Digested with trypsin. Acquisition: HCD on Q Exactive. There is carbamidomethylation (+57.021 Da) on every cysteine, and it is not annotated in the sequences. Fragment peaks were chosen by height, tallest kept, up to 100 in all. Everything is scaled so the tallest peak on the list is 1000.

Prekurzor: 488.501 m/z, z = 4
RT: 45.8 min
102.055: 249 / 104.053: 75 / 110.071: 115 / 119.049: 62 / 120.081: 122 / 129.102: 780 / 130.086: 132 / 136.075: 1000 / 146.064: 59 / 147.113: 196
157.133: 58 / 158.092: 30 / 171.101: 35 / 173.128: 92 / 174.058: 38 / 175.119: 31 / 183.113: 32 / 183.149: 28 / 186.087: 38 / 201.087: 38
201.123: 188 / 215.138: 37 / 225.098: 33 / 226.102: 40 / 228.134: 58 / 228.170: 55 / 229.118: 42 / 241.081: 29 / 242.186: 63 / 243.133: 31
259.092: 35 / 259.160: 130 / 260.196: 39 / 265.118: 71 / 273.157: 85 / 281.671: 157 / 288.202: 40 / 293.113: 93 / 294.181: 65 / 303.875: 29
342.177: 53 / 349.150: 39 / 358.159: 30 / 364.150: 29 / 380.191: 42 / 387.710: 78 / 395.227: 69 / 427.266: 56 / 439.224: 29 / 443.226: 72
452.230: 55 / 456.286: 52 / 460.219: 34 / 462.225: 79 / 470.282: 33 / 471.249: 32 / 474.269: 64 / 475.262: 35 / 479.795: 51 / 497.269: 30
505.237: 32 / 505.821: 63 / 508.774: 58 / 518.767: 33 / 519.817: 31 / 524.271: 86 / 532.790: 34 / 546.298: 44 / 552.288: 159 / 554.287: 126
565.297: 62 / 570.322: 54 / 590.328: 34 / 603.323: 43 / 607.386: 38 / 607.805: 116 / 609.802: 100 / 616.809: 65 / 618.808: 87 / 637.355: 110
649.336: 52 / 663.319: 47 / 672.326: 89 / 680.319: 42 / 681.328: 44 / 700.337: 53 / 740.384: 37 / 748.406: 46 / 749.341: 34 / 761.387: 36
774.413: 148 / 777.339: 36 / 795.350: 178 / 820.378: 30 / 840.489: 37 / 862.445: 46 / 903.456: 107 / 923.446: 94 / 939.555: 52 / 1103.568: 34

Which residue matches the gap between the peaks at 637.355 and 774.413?
They sit 137.058 apart, and that matches histidine (H) (residue mass 137.059).

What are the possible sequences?
LKNAYEESLEHLETFK - secure

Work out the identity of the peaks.
147.113 → y(1)+
294.181 → y(2)+
395.227 → y(3)+
524.271 → y(4)+
637.355 → y(5)+
774.413 → y(6)+
387.710 → y(6)++
903.456 → y(7)+
452.230 → y(7)++
508.774 → y(8)++
1103.568 → y(9)+
552.288 → y(9)++
616.809 → y(10)++
681.328 → y(11)++
242.186 → b(2)+
427.266 → b(4)+
590.328 → b(5)+
129.102 → y(1)-H2O+
130.086 → y(1)-NH3+
443.226 → y(7)-H2O++
607.805 → y(10)-H2O++
672.326 → y(11)-H2O++
349.150 → internal NAY
364.150 → internal AYE
380.191 → internal LEH
102.055 → immonium E
110.071 → immonium H
120.081 → immonium F
136.075 → immonium Y

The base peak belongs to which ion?
The m/z 136.075 peak is immonium Y, meaning the immonium ion of tyrosine.